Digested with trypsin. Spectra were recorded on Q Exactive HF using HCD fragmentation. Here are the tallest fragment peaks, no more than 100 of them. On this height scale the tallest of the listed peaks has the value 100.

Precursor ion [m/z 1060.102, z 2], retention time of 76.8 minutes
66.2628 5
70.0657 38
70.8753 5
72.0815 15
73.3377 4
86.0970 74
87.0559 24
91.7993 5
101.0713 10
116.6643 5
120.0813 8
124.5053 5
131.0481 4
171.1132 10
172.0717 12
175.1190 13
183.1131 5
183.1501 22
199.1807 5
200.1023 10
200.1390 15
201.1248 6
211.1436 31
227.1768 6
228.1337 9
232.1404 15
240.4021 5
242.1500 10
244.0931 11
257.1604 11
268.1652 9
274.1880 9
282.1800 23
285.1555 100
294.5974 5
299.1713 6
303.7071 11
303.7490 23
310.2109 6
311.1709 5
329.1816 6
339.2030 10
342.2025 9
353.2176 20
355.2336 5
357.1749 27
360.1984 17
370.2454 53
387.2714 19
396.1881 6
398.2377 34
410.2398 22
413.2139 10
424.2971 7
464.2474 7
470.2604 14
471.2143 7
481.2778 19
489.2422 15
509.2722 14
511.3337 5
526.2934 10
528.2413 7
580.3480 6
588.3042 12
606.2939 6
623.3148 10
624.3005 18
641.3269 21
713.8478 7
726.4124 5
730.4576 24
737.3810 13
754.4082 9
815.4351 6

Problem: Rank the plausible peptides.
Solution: IGNIQDILPVLQQVVEQGR
Estimated probability: 0.99

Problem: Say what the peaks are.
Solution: {"70.0657": "P immonium", "72.0815": "V immonium", "86.0970": "L/I immonium", "87.0559": "N immonium", "101.0713": "Q immonium", "171.1132": "b2", "172.0717": "internal GN", "175.1190": "y1", "183.1501": "internal LP-28", "199.1807": "internal IL-28", "200.1390": "internal NI-28", "211.1436": "internal LP", "227.1768": "internal IL", "228.1337": "internal NI", "232.1404": "y2", "242.1500": "internal IQ", "244.0931": "internal QD", "257.1604": "a3", "285.1555": "b3", "310.2109": "internal LPV", "342.2025": "internal DIL", "357.1749": "internal IQD", "360.1984": "y3", "370.2454": "a4", "398.2377": "b4", "413.2139": "internal GNIQ", "470.2604": "internal IQDI", "489.2422": "y4", "509.2722": "b5-17", "526.2934": "b5", "588.3042": "y5", "623.3148": "b6-18", "624.3005": "b6-17", "641.3269": "b6", "726.4124": "a7", "737.3810": "b7-17", "754.4082": "b7", "815.4351": "y7"}